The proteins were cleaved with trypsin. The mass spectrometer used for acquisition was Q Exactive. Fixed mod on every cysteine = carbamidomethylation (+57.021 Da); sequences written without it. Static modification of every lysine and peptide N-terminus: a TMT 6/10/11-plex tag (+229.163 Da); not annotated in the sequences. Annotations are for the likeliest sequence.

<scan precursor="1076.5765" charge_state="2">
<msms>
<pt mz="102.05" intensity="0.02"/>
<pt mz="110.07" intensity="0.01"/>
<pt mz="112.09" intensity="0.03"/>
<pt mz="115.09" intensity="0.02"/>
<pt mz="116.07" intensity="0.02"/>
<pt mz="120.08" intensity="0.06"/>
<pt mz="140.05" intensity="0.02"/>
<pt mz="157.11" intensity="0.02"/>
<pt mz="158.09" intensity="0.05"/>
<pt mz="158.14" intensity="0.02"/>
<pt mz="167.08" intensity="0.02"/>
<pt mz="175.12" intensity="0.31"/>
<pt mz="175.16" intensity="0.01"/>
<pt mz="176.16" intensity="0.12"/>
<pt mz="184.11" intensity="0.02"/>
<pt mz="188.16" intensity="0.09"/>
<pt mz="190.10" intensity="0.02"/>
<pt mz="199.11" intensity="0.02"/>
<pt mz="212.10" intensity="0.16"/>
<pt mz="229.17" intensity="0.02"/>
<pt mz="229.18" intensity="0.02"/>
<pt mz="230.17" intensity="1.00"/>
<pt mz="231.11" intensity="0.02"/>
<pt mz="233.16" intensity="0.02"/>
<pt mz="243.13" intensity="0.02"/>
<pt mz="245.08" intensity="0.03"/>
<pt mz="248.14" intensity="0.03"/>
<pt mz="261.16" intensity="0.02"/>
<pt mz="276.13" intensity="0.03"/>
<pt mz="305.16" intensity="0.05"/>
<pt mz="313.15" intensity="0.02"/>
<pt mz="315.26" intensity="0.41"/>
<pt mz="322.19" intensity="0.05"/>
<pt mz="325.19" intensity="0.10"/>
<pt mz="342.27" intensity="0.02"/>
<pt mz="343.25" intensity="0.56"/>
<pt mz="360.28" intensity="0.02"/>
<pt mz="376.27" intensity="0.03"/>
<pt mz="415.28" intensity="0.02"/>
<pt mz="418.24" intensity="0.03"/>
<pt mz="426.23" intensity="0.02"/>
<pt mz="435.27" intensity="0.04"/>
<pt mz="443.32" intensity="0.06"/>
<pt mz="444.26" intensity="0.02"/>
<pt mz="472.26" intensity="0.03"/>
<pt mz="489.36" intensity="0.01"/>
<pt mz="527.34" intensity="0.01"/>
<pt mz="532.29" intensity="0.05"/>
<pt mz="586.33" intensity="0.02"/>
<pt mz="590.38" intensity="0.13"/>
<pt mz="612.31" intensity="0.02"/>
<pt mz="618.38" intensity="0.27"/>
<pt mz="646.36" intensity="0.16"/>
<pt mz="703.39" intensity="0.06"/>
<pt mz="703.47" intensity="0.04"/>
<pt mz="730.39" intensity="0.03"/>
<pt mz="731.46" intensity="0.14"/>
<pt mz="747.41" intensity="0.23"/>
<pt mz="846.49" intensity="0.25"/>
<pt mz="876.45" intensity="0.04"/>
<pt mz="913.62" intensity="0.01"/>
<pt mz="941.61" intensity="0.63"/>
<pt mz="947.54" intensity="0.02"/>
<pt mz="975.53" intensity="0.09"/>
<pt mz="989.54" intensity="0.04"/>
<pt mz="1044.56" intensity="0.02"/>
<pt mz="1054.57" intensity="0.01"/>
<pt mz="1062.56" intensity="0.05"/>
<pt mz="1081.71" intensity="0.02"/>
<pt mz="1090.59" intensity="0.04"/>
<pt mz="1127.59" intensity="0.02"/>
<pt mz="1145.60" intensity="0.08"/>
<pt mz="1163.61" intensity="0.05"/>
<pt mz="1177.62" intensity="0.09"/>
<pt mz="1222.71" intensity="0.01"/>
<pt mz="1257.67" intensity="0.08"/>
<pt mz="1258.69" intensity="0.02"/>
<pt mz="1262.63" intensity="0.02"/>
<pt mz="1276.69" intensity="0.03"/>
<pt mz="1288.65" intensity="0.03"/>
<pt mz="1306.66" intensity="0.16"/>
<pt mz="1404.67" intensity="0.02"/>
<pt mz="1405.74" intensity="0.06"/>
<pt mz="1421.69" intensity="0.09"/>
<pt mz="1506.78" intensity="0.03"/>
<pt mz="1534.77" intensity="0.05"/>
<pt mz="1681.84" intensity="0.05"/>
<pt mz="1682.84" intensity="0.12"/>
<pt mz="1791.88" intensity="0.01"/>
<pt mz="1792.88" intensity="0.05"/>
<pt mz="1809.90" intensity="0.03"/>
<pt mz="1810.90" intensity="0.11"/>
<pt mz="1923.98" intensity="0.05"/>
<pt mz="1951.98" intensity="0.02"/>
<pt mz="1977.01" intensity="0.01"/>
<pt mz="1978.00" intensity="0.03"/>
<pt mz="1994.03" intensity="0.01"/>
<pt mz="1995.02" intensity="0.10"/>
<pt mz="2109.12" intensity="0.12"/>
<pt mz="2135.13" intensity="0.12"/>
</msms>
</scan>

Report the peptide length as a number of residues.
16 residues.

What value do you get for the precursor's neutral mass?
The neutral mass is 2151.138 Da, from (m/z − 1.00728) × 2.

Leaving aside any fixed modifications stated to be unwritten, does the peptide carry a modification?
No, there is none to report.

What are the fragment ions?
230.17 -> whole tag, 343.25 -> b1, 315.26 -> a1, 175.12 -> y1, 618.38 -> b3, 846.49 -> b5, 747.41 -> y6, 212.10 -> PN internal, 1306.66 -> y11, 646.36 -> y5, 731.46 -> b4, 590.38 -> a3, 325.19 -> PNL internal, 1421.69 -> y12, 975.53 -> b6, 1177.62 -> y10, 1145.60 -> b8-H2O, 443.32 -> a2, 120.08 -> Imm-F, 1405.74 -> b10, 1792.88 -> y15-NH3, 1163.61 -> b8, 532.29 -> y4-NH3, 322.19 -> y2, 1534.77 -> y13, 1062.56 -> b7, 158.09 -> y1-NH3, 1681.84 -> y14, 305.16 -> y2-NH3, 876.45 -> y7, 703.47 -> a4, 989.54 -> y8, 435.27 -> y3, 1090.59 -> y9, 245.08 -> DE internal, 730.39 -> y6-NH3, 1506.78 -> b11, 1809.90 -> y15, 1276.69 -> b9, 112.09 -> Imm-R-NH3, 248.14 -> QF-CO internal, 472.26 -> PNLF internal, 276.13 -> QF internal, 1288.65 -> y11-H2O, 418.24 -> y3-NH3, 233.16 -> FI-CO internal, 1044.56 -> b7-H2O, 184.11 -> PN-CO internal, 199.11 -> TP internal, 1404.67 -> y12-NH3, 947.54 -> a6, 157.11 -> y1-H2O, 102.05 -> Imm-E, 313.15 -> TPN internal, 243.13 -> LE internal, 1258.69 -> b9-H2O, 426.23 -> TPNL internal, 261.16 -> FI internal, 1791.88 -> y15-H2O

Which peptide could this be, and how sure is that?
  IQFIDESTLETPNLFR	99%

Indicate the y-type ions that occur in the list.
y1, y2, y3, y5, y6, y7, y8, y9, y10, y11, y12, y13, y14 and y15.